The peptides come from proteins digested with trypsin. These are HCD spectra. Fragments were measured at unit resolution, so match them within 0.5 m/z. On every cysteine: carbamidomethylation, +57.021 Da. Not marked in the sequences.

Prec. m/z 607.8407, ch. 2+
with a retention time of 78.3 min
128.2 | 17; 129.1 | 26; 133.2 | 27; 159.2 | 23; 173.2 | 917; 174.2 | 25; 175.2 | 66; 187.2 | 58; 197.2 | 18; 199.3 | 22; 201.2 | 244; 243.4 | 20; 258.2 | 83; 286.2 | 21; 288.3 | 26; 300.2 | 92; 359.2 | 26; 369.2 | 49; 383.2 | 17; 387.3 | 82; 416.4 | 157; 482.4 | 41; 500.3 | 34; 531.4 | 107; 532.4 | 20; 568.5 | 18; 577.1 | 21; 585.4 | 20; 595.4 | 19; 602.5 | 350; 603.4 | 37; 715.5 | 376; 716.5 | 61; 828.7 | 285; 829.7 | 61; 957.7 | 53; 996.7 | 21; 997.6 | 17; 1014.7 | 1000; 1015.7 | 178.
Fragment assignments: 173.2 is a2; 175.2 is y1; 201.2 is b2; 258.2 is b3; 288.3 is y2; 359.2 is a4; 369.2 is b4-H2O; 387.3 is b4; 416.4 is y3; 482.4 is b5-H2O; 500.3 is b5; 531.4 is y4; 532.4 is y4 isotope; 595.4 is b6-H2O; 602.5 is y5; 603.4 is y5 isotope; 715.5 is y6; 716.5 is y6 isotope; 828.7 is y7; 829.7 is y7 isotope; 957.7 is y8; 996.7 is y9-H2O; 1014.7 is y9; 1015.7 is y9 isotope
Top candidate: TVGELLADQLR
Estimated confidence: 0.99
Calculated mass: 1213.6667 Da
Intensity explained: 91%
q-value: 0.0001
Source protein: DNA-directed RNA polymerase subunit beta (rpoB, Q9RVV9)
Residues: 364-374